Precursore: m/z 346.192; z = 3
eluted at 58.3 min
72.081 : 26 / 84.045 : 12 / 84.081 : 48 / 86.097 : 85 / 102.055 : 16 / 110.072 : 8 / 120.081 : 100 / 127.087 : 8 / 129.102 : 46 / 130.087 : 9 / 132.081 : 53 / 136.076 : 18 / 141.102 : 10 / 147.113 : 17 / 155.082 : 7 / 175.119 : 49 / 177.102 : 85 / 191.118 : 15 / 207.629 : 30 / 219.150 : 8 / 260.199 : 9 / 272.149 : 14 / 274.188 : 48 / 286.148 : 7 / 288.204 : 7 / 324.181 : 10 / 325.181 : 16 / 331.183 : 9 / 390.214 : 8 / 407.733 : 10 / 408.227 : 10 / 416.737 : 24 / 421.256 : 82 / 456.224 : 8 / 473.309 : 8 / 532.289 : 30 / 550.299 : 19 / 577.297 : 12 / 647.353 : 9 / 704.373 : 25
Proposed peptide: (cam)-FKGPEFVR
Assignment confidence: 0.90
Also possible: none in contention
Modifications: carbamidomethylation on the N-terminus
Molecular formula: C49H73N13O12
Monoisotopic mass: 1035.5502 Da
Matched intensity: 62%
Backbone bonds with an ion: 7 of 7
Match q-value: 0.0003
Source protein: Serrate RNA effector molecule homolog (SRRT, Q9BXP5)
Residues: 722-729
Organism: Homo sapiens
Identified fragments:
175.119,y1
274.188,y2
421.256,y3
550.299,y4
647.353,y5
324.181,y5^2
704.373,y6
416.737,y7^2
390.214,b3
532.289,y4-18
407.733,y7-18^2
408.227,y7-17^2
177.102,a1
127.087,GP-28 internal
155.082,GP internal
72.081,immonium V
84.045,immonium E-18
84.081,immonium K-17
102.055,immonium E
120.081,immonium F

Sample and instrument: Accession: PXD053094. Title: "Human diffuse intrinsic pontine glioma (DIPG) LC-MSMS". Sample origin: Homo sapiens. Sample details: material: anti-Flag immunoprecipitate from whole-cell lysate; extract: Flag affinity pull-down, SDS-PAGE gel bands. Digestion protease: trypsin. Fragmentation by HCD; spectra measured on Q Exactive HF.